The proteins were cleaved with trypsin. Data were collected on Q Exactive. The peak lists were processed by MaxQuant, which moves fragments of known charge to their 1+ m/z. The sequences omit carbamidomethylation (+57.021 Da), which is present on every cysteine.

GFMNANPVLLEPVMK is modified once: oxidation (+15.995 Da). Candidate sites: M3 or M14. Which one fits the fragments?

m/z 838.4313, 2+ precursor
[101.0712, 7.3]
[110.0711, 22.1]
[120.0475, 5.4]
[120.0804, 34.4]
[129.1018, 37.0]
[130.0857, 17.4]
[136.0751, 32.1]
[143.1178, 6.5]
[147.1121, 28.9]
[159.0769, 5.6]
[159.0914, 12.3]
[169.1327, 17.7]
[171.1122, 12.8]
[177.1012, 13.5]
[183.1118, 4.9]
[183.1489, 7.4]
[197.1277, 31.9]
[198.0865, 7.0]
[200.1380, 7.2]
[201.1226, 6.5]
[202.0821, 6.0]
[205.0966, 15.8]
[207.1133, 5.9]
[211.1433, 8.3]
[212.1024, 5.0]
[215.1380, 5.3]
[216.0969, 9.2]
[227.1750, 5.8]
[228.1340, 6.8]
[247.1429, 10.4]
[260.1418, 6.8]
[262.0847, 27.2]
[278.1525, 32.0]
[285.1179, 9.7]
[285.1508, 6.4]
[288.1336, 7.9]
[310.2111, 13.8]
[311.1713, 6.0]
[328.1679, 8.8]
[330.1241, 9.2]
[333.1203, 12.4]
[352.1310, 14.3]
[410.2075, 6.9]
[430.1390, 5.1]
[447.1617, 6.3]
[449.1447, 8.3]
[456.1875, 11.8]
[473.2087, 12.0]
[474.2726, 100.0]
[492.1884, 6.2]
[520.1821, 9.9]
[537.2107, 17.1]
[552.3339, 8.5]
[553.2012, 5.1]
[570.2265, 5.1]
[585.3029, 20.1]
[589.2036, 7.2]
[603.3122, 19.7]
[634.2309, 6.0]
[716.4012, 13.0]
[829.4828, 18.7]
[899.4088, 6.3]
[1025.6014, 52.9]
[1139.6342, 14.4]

What is seen for y2 at 278.1525, y4 at 474.2726 and y9 at 1025.6014 fits M3 and does not fit M14. The modification lies on M3, hence GFM(+15.99)NANPVLLEPVMK.

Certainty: 0.99
Fragment ions: 147.1121 is y1, 278.1525 is y2, 474.2726 is y4, 603.3122 is y5, 716.4012 is y6, 829.4828 is y7, 1025.6014 is y9, 205.0966 is b2, 352.1310 is b3, 537.2107 is b5, 129.1018 is y1-H2O, 130.0857 is y1-NH3, 260.1418 is y2-H2O, 585.3029 is y5-H2O, 288.1336 is b3-CH4SO, 449.1447 is b4-NH3, 473.2087 is b5-CH4SO, 520.1821 is b5-NH3, 634.2309 is b6-NH3, 177.1012 is a2, 169.1327 is internal PV-CO, 197.1277 is internal PV, 212.1024 is internal NP, 227.1750 is internal LL, 262.0847 is internal M(+15.99)N, 310.2111 is internal PVL, 311.1713 is internal NPV, 328.1679 is internal PVM, 333.1203 is internal M(+15.99)NA, 447.1617 is internal M(+15.99)NAN, 552.3339 is internal PVLLE, 120.0804 is imm. F